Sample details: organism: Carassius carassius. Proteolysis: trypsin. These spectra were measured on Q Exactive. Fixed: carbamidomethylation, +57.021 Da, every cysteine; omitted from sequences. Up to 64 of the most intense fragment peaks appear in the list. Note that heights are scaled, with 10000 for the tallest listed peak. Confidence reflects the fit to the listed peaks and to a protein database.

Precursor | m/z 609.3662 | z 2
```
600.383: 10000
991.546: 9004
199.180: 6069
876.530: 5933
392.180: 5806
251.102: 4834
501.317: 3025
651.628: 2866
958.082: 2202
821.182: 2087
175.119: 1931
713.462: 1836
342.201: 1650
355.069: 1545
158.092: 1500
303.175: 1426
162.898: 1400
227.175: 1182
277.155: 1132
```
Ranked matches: {"LLDYLVVVGAR": "99%"}
Formula: C57H96N14O15
Mass error: -0.1 ppm
Intensity explained: 77%
Bond coverage: 7 of 10
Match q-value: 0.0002
Interpreted peaks:
m/z 158.092: y1-NH3
m/z 175.119: y1
m/z 199.180: a2
m/z 227.175: b2
m/z 277.155: int YL
m/z 303.175: y3
m/z 342.201: b3
m/z 392.180: int LDY
m/z 501.317: y5
m/z 600.383: y6
m/z 713.462: y7
m/z 876.530: y8
m/z 991.546: y9